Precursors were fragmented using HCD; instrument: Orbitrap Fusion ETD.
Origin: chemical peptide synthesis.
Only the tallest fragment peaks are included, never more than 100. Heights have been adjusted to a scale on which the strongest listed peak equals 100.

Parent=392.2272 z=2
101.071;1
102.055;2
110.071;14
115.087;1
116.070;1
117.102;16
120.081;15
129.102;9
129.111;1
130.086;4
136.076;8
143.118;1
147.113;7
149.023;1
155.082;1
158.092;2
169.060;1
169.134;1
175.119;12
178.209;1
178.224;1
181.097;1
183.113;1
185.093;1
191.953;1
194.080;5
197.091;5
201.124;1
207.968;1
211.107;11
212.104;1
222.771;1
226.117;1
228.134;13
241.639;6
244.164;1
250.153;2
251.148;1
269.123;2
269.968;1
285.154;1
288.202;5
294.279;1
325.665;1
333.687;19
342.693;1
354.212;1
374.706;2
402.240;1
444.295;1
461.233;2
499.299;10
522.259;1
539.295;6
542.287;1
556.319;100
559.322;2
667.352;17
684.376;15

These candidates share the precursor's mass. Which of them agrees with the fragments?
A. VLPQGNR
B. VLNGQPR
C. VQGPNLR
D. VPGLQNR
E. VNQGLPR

Selected: C, VQGPNLR. Matched b and y ions per candidate: 3 for A, 3 for B, 10 for C, 3 for D and 3 for E.

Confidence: 0.99
Peak assignments:
imm Q: 101.071
imm R: 129.111
int. GP: 155.082
y1-NH3: 158.092
y1: 175.119
b2-NH3: 211.107
int. PN: 212.104
b2: 228.134
y4-NH3(2+): 241.639
y4(2+): 250.153
int. GPN: 269.123
b3: 285.154
y2: 288.202
y6(2+): 342.693
y3: 402.240
y4: 499.299
y5-NH3: 539.295
y5: 556.319
y6-NH3: 667.352
y6: 684.376